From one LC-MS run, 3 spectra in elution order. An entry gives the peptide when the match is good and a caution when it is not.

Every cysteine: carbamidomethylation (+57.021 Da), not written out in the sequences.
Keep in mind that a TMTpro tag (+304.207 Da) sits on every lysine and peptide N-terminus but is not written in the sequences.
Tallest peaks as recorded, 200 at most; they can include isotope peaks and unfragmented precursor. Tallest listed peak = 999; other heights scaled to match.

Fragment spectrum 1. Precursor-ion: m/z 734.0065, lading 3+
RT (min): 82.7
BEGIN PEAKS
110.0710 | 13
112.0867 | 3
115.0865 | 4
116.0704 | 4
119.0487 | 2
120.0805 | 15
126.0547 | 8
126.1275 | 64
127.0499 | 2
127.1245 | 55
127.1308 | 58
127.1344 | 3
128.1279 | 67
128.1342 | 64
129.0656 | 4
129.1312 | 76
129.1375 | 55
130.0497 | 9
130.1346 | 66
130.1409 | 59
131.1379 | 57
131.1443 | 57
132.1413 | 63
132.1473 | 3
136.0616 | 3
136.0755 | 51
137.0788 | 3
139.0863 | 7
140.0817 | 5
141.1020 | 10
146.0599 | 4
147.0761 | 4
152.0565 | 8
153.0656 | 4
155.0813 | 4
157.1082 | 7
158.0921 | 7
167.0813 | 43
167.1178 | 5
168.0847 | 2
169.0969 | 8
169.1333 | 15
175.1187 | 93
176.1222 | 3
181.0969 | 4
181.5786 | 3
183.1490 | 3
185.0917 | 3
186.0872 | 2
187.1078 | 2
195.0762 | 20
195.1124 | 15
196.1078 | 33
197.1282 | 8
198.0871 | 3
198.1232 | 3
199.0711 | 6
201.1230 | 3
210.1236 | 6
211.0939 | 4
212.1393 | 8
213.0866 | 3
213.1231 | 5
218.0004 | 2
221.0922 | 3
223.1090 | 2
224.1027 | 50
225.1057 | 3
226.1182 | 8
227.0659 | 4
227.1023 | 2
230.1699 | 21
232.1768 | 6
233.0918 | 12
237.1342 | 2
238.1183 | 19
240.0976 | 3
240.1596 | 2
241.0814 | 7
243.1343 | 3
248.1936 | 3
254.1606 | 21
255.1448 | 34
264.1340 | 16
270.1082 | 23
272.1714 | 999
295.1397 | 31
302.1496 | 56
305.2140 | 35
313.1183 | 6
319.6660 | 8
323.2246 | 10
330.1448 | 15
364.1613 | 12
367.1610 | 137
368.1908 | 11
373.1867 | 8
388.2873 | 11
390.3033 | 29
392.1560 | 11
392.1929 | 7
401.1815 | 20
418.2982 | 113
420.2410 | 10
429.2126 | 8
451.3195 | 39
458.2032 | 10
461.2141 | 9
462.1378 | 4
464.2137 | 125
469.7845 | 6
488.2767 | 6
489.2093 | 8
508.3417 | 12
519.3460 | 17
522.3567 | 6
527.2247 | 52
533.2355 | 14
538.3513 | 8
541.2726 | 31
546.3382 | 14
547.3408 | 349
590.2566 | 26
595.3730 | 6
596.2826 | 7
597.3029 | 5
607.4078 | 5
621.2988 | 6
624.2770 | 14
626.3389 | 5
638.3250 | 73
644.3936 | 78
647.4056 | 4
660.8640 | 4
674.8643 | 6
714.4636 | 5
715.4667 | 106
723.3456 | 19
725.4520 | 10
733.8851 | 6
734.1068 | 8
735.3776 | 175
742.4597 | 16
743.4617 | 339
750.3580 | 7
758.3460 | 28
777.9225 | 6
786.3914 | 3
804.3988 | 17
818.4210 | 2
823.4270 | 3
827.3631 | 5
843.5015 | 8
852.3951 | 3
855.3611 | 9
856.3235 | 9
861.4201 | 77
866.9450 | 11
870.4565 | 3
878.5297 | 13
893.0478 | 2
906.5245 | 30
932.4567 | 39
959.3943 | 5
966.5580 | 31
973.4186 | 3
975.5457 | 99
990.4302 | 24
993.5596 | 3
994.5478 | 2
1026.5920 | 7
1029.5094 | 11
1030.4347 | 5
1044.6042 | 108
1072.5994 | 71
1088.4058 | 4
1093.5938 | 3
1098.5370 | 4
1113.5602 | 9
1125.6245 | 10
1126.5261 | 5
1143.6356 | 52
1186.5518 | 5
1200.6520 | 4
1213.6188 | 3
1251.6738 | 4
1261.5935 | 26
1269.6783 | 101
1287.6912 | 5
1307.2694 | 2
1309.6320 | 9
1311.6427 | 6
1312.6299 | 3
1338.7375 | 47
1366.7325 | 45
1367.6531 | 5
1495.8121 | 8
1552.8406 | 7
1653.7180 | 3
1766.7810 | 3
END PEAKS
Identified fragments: 112.09 Imm-R-NH3, 126.13 reporter ion, 127.12 reporter ion, 127.13 reporter ion, 127.13 reporter ion, 128.13 reporter ion, 128.13 reporter ion, 129.07 AG internal, 129.13 reporter ion, 129.14 reporter ion, 130.13 reporter ion, 130.14 reporter ion, 131.14 reporter ion, 131.14 reporter ion, 132.14 reporter ion, 132.15 reporter ion, 136.08 Imm-Y, 137.08 Imm-Y isotope, 141.10 PA-CO internal, 155.08 PG internal, 157.11 y1-H2O, 158.09 y1-NH3, 167.12 PP-CO internal, 169.10 PA internal, 169.13 PV-CO internal, 175.12 y1, 176.12 y1 isotope, 185.09 DP-CO internal, 195.11 PP internal, 197.13 PV internal, 213.09 DP internal, 226.12 PAG internal, 227.10 EP internal, 254.16 y2-H2O, 255.14 y2-NH3, 270.11 PGD internal, 272.17 y2, 305.21 cleaved tag, 319.67 y6++, 367.16 PPGD internal, 368.19 y7++, 390.30 a1, 418.30 b1, 464.21 PPPGD internal, 519.35 a2, 541.27 y5, 547.34 b2, 621.30 y6-NH3, 638.33 y6, 644.39 b3, 715.47 a4, 725.45 b4-H2O, 743.46 b4, 804.40 y8-H3PO4, 861.42 y9-H3PO4, 878.53 a5, 906.52 b5, 932.46 y10-H3PO4, 959.39 y9, 975.55 b6-H3PO4, 1029.51 y11-H3PO4, 1030.43 y10, 1072.60 b7-H3PO4, 1143.64 b8-H3PO4, 1200.65 b9-H3PO4, 1367.65 b10-H3PO4
Likeliest peptide: LEPVYS(ph)PAGS(ph)PPPGDPR (confident)
PTMs: phosphorylation on S6 and phosphorylation on S10; Monoisotopic mass: 2198.9975 Da; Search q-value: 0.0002

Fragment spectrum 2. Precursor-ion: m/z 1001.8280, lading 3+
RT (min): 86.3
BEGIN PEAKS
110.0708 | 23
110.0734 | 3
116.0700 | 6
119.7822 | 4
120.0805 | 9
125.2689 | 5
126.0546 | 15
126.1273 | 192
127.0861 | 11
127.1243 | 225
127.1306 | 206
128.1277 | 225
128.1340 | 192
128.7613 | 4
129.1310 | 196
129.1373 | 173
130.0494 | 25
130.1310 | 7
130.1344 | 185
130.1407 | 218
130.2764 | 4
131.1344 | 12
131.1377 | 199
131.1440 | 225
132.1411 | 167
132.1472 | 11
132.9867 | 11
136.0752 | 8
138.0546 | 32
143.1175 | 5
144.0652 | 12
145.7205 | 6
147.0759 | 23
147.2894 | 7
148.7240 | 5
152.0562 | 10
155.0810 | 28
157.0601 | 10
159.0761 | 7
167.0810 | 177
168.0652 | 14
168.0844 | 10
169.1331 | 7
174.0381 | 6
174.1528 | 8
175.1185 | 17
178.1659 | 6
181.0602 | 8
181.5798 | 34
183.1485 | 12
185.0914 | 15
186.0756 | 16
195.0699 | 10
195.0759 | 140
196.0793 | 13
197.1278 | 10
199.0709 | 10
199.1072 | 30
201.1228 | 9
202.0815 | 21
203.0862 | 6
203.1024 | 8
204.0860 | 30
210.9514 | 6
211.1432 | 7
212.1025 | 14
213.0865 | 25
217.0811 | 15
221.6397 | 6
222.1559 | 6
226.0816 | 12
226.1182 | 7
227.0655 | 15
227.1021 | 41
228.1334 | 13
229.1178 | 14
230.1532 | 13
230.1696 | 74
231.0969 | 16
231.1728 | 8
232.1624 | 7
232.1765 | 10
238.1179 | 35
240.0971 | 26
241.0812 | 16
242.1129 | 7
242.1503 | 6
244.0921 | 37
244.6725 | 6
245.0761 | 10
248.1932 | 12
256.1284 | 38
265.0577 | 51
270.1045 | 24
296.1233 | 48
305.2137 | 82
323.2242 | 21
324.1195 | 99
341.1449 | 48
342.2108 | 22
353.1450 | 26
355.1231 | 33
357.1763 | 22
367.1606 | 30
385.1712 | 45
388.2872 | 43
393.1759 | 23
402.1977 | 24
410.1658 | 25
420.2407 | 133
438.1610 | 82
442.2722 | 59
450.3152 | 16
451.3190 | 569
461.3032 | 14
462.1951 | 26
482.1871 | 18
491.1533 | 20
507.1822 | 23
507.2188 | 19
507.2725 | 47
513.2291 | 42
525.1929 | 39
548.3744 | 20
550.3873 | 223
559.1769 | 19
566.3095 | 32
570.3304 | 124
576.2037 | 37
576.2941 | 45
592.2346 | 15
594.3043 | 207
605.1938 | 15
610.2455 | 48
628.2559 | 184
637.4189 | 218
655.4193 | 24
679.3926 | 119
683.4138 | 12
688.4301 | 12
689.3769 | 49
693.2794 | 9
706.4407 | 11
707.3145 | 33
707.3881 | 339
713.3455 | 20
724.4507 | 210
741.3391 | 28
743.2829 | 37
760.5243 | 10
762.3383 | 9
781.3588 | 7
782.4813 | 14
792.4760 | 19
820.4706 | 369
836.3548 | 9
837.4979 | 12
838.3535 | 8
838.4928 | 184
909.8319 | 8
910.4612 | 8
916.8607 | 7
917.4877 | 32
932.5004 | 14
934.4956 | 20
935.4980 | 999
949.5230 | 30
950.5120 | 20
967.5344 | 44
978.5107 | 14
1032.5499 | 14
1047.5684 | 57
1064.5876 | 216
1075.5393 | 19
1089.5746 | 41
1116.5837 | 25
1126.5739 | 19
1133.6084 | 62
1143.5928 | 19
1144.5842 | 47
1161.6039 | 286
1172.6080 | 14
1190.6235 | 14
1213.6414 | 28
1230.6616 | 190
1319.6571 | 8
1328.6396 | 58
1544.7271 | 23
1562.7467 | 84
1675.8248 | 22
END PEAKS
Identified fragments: 126.13 reporter ion, 127.09 PG-CO internal, 127.12 reporter ion, 127.13 reporter ion, 128.13 reporter ion, 128.13 reporter ion, 129.13 reporter ion, 129.14 reporter ion, 130.13 reporter ion, 130.13 reporter ion, 130.14 reporter ion, 131.13 reporter ion, 131.14 reporter ion, 131.14 reporter ion, 132.14 reporter ion, 132.15 reporter ion, 155.08 PG internal, 159.08 GT internal, 183.15 LP-CO internal, 185.09 DP-CO internal, 199.11 PE-CO internal, 201.12 SI internal, 202.08 NS internal, 203.09 NS internal isotope, 203.10 TE-CO internal, 211.14 LP internal, 213.09 DP internal, 227.10 PE internal, 229.12 ID internal, 231.10 TE internal, 238.12 PGT-H2O internal, 244.09 QD internal, 256.13 PGT internal, 265.06 PS(ph) internal, 305.21 cleaved tag, 341.14 PEN internal, 357.18 QDL internal, 385.17 PGTE internal, 420.24 b1, 451.32 y1, 491.15 PS(ph)PE internal, 507.27 b2, 513.23 PGTEQ internal, 550.39 y2, 566.31 a3, 576.29 b3-H2O, 594.30 b3, 605.19 PS(ph)PEN internal, 628.26 PGTEQD internal, 637.42 y3, 679.39 a4, 689.38 b4-H2O, 706.44 y4-H2O, 707.39 b4, 724.45 y4, 792.48 a5, 820.47 b5, 838.49 y5, 917.49 b6-H2O, 935.50 b6, 949.52 y6-H2O, 950.51 y6-NH3, 967.53 y6, 1032.55 b7, 1047.57 y7-NH3, 1064.59 y7, 1089.57 b8, 1133.61 y8-H3PO4, 1172.61 b9-H2O, 1190.62 b9, 1230.66 y9-H3PO4, 1319.66 b10, 1328.64 y9, 1544.73 b12-H2O, 1562.75 b12, 1675.82 b13
Likeliest peptide: DSSIIDPGTEQDLPS(ph)PENSSVK (confident)
PTMs: phosphorylation on S15; Monoisotopic mass: 3002.4619 Da; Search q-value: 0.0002

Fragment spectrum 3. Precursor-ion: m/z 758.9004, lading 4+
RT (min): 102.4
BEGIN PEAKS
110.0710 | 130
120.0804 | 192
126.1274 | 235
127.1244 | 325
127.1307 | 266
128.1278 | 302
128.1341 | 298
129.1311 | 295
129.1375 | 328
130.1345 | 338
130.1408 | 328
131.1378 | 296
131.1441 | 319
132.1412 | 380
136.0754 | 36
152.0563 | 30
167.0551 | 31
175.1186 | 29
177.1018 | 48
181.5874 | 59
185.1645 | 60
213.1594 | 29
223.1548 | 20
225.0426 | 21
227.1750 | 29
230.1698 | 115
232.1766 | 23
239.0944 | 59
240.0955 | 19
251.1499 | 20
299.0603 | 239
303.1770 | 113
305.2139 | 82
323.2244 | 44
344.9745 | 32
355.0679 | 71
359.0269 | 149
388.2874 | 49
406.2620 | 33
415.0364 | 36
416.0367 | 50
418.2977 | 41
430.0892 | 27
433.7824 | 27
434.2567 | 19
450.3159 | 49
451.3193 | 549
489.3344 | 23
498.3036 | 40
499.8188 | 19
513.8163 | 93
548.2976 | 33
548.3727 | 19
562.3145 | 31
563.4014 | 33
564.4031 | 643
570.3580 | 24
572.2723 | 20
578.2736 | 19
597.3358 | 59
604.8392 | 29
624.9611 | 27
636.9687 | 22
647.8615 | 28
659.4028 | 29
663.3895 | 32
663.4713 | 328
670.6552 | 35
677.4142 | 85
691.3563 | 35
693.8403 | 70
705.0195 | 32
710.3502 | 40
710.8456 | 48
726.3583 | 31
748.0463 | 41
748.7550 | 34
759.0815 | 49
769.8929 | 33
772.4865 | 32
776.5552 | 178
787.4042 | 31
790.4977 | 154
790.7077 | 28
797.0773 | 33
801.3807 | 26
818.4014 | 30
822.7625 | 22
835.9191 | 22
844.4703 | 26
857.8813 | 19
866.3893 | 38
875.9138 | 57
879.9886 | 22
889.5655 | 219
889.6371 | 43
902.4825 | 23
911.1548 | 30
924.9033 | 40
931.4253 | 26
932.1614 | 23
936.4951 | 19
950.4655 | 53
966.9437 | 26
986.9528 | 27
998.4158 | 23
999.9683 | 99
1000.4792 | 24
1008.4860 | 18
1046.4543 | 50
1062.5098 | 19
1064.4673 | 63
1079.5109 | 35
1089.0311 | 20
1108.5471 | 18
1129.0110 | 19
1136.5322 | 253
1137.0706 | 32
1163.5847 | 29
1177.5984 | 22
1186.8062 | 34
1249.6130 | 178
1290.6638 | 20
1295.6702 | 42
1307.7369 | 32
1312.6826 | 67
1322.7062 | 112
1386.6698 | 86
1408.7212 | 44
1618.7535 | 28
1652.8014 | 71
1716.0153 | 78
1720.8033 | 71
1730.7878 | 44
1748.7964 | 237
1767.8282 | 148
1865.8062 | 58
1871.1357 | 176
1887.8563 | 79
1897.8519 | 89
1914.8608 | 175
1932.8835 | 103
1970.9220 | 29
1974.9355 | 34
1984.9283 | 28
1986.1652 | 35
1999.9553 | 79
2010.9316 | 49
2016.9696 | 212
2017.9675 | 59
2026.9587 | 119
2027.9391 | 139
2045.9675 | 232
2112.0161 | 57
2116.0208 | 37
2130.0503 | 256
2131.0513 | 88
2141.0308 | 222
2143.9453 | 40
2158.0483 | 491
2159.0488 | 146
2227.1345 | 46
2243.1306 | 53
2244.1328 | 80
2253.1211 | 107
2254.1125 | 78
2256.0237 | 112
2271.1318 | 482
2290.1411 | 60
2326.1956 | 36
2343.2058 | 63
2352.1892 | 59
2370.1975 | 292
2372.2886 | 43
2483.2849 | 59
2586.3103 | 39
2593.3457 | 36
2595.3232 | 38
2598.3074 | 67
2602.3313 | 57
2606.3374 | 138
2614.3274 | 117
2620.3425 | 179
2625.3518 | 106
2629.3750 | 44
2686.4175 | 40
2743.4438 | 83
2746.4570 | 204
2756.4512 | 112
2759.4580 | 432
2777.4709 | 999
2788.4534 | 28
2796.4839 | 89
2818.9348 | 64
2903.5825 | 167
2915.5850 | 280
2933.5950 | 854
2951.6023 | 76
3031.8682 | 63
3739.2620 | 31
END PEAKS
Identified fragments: 126.13 reporter ion, 127.12 reporter ion, 127.13 reporter ion, 128.13 reporter ion, 128.13 reporter ion, 129.13 reporter ion, 129.14 reporter ion, 130.13 reporter ion, 130.14 reporter ion, 131.14 reporter ion, 131.14 reporter ion, 132.14 reporter ion, 305.21 cleaved tag, 406.26 b1, 451.32 y1, 562.31 b3-H3PO4, 564.40 y2, 663.47 y3, 691.36 b4-H3PO4, 748.76 y16+++, 776.56 y4, 790.71 b17+++, 889.64 y5, 966.94 b14-H3PO4++, 1064.47 b7-H3PO4, 1129.01 b16++, 1186.81 y8, 1748.80 b12-H3PO4, 1871.14 y13, 1932.88 b14-H3PO4, 1986.17 y14, 2045.97 b15-H3PO4, 2143.95 b15
Likeliest peptide: TS(ph)SEEEDNRREEPSLLLVLK (unlikely); alternatively T(ph)SSEEEDNRREEPSLLLVLK (unlikely); alternatively TSS(ph)EEEDNRREEPSLLLVLK (unlikely)

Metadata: Sample species: Mus musculus. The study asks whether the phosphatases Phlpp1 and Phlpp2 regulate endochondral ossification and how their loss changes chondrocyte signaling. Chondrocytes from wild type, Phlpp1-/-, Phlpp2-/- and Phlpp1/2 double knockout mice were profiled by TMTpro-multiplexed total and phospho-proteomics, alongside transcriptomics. Conditions of this sample: material: chondrocytes; extract: phosphopeptide enriched (Fe-NTA); fraction: 11. Proteins were proteolysed with trypsin. Note that the instrument was Orbitrap Fusion Lumos.